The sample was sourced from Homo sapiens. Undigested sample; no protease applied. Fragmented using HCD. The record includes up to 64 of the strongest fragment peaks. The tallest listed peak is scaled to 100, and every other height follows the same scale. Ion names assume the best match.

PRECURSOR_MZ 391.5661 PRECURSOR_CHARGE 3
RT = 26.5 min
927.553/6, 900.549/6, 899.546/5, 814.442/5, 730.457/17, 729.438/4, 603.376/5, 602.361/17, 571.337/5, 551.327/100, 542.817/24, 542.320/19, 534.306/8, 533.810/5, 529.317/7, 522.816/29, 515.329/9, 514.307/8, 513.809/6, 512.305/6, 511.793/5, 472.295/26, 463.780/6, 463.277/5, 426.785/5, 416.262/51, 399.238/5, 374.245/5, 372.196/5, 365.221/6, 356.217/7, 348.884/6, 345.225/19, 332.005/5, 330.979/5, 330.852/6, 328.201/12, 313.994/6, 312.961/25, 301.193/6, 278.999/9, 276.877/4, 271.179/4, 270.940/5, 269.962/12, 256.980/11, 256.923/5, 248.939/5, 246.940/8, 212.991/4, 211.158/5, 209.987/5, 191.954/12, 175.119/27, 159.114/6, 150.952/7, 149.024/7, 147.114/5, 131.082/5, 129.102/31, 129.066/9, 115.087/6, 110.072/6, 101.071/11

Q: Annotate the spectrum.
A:
175.119,y1+ +R
345.225,y3+ +GL
416.262,y4+ +A
515.329,y5+ +V
602.361,y6+ +S
730.457,y7+ +K
472.295,y9++ +GR
522.816,y10++ +T
551.327,y11++ +G
129.066,b2+ +AG
571.337,b6+
271.179,y2-NH3+
328.201,y3-NH3+
399.238,y4-NH3+
463.780,y9-NH3++
513.809,y10-H2O++
514.307,y10-NH3++
542.320,y11-H2O++
542.817,y11-NH3++
101.071,a2+
372.196,int(GTGR)

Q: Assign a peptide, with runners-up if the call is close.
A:
#1 AGTGRKSVAGLR, probability 99%

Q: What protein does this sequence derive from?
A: Zinc finger protein 22 (ZNF22, P17026), residues 213 to 224.

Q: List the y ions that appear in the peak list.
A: y1, y3, y4, y5, y6, y7, y9, y10 and y11.